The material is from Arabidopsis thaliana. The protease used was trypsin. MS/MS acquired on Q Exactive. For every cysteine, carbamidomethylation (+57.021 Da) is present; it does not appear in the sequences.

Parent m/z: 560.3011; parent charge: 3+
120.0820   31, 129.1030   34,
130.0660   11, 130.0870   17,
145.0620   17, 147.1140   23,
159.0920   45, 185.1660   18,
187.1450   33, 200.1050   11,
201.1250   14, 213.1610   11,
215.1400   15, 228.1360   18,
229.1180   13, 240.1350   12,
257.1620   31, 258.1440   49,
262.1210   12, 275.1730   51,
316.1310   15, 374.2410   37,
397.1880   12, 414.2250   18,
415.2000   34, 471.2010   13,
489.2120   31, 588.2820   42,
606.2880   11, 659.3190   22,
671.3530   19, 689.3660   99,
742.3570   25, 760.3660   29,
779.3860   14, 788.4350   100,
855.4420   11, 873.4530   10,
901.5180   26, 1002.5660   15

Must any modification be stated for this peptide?
No, none to report.

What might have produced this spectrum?
SGTGFGVATLVEWVQK (confidence 99%)

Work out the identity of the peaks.
* 788.4350 = y6
* 689.3660 = y5
* 275.1730 = y2
* 258.1440 = y2-17
* 159.0920 = immonium W
* 588.2820 = b7-18
* 374.2410 = y3
* 129.1030 = y1-18
* 415.2000 = internal-VEW
* 187.1450 = internal-TL-28
* 257.1620 = y2-18
* 489.2120 = b6-18
* 120.0820 = immonium F
* 760.3660 = b9-18
* 901.5180 = y7
* 147.1140 = y1
* 659.3190 = b8-18
* 671.3530 = y5-18
* 228.1360 = internal-VQ
* 185.1660 = internal-LV-28
* 130.0870 = y1-17
* 145.0620 = b2
* 215.1400 = internal-TL
* 1002.5660 = y8
* 316.1310 = internal-EW
* 201.1250 = internal-VE-28
* 229.1180 = internal-VE
* 397.1880 = internal-VEW-18
* 262.1210 = internal-GFG
* 213.1610 = internal-LV
* 606.2880 = b7
* 873.4530 = b10-18

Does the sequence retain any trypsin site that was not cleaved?
Zero missed sites.